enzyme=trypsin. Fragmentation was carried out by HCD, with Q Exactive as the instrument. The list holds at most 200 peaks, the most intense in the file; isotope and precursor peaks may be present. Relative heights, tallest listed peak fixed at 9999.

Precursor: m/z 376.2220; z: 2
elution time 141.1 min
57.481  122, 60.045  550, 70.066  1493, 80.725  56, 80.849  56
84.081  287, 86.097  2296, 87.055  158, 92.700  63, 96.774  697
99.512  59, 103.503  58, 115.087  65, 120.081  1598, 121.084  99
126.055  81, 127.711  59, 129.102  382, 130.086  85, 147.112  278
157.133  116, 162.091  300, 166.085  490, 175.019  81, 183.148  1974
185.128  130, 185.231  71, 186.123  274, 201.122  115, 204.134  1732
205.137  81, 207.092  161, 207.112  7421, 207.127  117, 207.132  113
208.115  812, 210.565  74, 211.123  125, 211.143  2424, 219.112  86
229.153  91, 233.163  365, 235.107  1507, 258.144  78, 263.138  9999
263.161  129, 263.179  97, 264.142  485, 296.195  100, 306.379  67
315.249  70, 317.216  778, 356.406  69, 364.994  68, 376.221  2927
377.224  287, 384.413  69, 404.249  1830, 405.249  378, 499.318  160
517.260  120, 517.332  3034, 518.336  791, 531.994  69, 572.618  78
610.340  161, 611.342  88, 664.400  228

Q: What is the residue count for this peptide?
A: Its length is 7 residues.

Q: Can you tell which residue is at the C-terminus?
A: Lysine (K)

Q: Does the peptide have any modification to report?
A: Negative.

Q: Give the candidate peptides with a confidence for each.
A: SFLSLGK 99%

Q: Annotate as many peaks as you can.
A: 207.112 a2; 517.332 y5; 376.221 parent^2; 86.097 immonium L/I; 404.249 y4; 204.134 y2; 120.081 immonium F; 235.107 b2; 208.115 a2 13C; 518.336 y5 13C; 317.216 y3; 60.045 a1; 129.102 y1-H2O; 405.249 y4 13C; 84.081 immonium K-NH3; 147.112 y1; 186.123 y2-H2O; 664.400 y6; 499.318 y5-H2O; 201.122 int(LS); 121.084 immonium F 13C; 130.086 y1-NH3; 205.137 y2 13C; 258.144 int(SLG)